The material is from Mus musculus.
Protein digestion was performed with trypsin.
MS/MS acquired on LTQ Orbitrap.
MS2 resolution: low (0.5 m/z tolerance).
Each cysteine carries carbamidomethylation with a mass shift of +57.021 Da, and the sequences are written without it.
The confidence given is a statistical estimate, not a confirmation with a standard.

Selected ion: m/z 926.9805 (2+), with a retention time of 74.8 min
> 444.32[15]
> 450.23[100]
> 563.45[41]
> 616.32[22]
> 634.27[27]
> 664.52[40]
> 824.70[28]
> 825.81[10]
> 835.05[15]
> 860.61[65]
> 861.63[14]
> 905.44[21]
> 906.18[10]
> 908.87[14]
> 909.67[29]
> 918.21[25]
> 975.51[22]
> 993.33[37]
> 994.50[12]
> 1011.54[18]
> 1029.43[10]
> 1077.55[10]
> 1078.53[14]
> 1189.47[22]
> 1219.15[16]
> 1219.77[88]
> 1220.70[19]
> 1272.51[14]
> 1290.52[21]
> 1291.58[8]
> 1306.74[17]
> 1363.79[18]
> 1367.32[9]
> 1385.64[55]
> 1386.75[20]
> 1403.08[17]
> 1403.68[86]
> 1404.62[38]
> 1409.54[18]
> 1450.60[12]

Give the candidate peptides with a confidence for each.
AIFASGSPFDPVTLPDGR(+6) (99%)

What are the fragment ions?
y4 (450.23) | y5 (563.45) | y6 (664.52) | y8 (860.61) | y9 (975.51) | y11 (1219.77) | y12 (1306.74) | y13 (1363.79) | y14 (1450.60) | y16++ (835.05) | b7 (634.27) | b10 (993.33) | b12 (1189.47) | b13 (1290.52) | b14 (1403.68) | b7-H2O (616.32) | b13-H2O (1272.51) | b14-H2O (1385.64) | prec-H2O++ (918.21) | y8 iso1 (861.63) | b10 iso1 (994.50) | y11 iso1 (1220.70) | b13 iso1 (1291.58) | b14-H2O iso1 (1386.75) | b14 iso1 (1404.62)

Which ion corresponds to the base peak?
m/z 450.23 is y4: the last 4 residues (PDGR), charge 1+.

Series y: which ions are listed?
y4, y5, y6, y8, y9, y11, y12, y13, y14 and y16.